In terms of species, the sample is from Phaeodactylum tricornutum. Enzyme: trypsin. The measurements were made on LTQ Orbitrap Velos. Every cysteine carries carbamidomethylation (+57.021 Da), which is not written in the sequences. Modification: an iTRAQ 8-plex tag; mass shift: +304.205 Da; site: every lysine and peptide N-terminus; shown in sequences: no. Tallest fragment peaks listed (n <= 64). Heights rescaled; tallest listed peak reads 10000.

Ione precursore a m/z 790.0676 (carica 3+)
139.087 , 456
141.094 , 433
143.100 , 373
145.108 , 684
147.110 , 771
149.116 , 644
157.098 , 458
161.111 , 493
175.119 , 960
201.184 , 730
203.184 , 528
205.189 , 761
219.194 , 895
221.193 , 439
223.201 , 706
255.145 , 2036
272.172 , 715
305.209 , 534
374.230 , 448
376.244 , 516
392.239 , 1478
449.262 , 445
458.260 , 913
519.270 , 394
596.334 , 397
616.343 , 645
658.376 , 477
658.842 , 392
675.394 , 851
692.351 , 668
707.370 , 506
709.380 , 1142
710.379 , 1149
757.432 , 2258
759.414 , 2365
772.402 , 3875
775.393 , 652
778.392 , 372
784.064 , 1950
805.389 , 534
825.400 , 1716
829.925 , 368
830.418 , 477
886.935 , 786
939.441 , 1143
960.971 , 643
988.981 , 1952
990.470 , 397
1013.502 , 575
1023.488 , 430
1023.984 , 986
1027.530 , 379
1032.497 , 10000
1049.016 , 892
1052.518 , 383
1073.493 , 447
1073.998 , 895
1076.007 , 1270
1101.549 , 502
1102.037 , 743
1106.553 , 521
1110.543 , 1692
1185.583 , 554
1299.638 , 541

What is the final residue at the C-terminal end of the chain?
Arginine [R].

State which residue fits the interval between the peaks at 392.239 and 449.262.
It works out to 57.023, which fits glycine (G) (residue mass 57.021).

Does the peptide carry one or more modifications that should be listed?
None to report.

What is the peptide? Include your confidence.
SGFNDNLNGTERPATFAPR (firm, 99%)

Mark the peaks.
y_1 at 175.119, y_2-NH3 at 255.145, y_2 at 272.172, b_1 at 392.239, b_2 at 449.262, y_8^2 at 458.260, b_3 at 596.334, y_12^2 at 658.842, b_4 at 710.379, y_7 at 759.414, y_14^2 at 772.402, precursor-H2O^3 at 784.064, b_12^2 at 805.389, b_5 at 825.400, y_15^2 at 829.925, y_16^2 at 886.935, b_6 at 939.441, y_18^2 at 988.981, b_16^2 at 1013.502, y_9-NH3 at 1027.530, b_17^2 at 1049.016, b_7 at 1052.518, y_11-NH3 at 1185.583, y_12-NH3 at 1299.638